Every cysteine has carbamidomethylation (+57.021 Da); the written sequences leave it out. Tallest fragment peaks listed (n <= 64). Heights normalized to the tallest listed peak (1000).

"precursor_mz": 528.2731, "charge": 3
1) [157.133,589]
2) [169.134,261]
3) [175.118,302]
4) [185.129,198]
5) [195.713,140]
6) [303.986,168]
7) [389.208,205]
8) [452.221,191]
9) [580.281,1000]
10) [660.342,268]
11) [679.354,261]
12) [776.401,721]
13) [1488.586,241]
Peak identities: 175.118 y1 +R, 452.221 y3 +NY, 580.281 y4 +Q, 679.354 y5 +V, 776.401 y6 +P, 185.129 b2 +AL, 660.342 b7, 157.133 a2
Interpretation: ALFEAAGFPVQNYR [99%]
Formula: C74H107N19O20; Calculated monoisotopic mass: 1581.7940 Da; Intensity explained: 78%; Residues the ladder does not order: A1-L2, F3-G7, N12-Y13

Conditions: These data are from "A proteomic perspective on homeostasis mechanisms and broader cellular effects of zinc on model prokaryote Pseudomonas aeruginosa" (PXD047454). The sample material stems from Pseudomonas aeruginosa PAO1. Experimental condition: material: cells; medium: M9 minimal medium; time: 16 h (mid-log phase). Proteins were proteolysed with trypsin. The instrument was Q Exactive.